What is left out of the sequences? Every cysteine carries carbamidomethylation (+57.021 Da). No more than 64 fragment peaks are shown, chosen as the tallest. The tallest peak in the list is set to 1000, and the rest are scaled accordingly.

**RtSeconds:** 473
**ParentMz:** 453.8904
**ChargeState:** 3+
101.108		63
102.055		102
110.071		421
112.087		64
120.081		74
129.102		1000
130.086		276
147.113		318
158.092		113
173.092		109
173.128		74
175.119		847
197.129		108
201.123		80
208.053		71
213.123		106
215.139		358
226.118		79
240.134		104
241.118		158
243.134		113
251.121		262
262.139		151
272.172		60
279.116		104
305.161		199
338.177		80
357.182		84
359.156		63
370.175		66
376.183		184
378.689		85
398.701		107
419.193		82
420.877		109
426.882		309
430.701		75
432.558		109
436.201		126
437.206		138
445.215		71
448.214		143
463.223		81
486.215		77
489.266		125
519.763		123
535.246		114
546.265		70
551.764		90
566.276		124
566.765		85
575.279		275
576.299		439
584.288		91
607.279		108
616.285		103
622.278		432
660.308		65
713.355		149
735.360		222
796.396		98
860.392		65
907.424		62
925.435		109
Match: KEIEM[Oxidation]HSINDK
ID confidence: 0.99
Lower-ranked matches: none close
Modifications: oxidation on M5 | Formula: C56H94N16O21S | Explained intensity: 49% | Species: Homo sapiens | Observed mass: 1358.649 Da | Order not fixed by the main ion series: I3-E4
Peak identities: y1-H2O 129.102; y5 576.299; immonium H 110.071; y1 147.113; y1-NH3 130.086; y3 376.183; b2-NH3 241.118; y2 262.139; y6 713.355; prec-NH3³⁺ 448.214; b7²⁺ 436.201; y4 489.266; y9-CH4SO²⁺ 519.763; y8-CH4SO 925.435; prec-CH4SO³⁺ 432.558; b10²⁺ 607.279; y7-CH4SO²⁺ 398.701; b2-H2O 240.134; y10²⁺ 616.285; immonium E 102.055; y7-CH4SO 796.396; y10-CH4SO²⁺ 584.288; y9²⁺ 551.764; y6²⁺ 357.182; y8-H2O²⁺ 486.215; y7²⁺ 430.701; y7 860.392; y3-NH3 359.156; a1 101.108

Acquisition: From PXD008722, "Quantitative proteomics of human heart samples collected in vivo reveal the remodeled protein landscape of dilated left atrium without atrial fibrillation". The sample was taken from Homo sapiens. Tissue homogenized, TCA precipitated, reduced/alkylated, Lys-C/trypsin in-solution digest, C18 SepPak desalting, high-pH reversed-phase prefractionation into 12 fractions; nano-LC C18 1 h gradient, Q Exactive HF, positive ESI, data-dependent Top12 HCD. enzyme=trypsin. Precursor fragmentation: HCD.